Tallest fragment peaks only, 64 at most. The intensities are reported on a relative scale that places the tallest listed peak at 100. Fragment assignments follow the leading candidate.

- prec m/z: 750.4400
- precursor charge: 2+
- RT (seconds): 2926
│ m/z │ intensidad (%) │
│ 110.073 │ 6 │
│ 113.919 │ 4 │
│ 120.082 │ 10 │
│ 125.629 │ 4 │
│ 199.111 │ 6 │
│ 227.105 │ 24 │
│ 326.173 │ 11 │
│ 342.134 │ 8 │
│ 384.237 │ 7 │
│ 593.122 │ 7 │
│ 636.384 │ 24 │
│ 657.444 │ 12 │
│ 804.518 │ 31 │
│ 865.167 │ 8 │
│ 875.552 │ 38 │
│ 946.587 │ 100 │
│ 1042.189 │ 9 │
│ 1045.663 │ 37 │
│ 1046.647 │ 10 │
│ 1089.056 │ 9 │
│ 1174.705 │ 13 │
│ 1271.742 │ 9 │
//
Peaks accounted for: 946.587 y8, 875.552 y7, 1045.663 y9, 804.518 y6, 636.384 y11++, 227.105 internal-PE, 1174.705 y10, 657.444 y5, 326.173 b3, 120.082 Imm-F, 1271.742 y11, 342.134 internal-DPE, 199.111 internal-PE-CO
Sequence: IDPEVAAFLQKLR (prob. 0.99)
Modified residues: none
Elemental formula: C69H114N18O19
Calculated mass: 1498.8508 Da
Matched intensity: 84%
Bond coverage: 7 of 12
Source protein: Phosphomannomutase 1 (PMM1, Q92871)
Position in protein: 31-43

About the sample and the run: The material is from Homo sapiens. Digestion enzyme: trypsin. Fragmentation: HCD.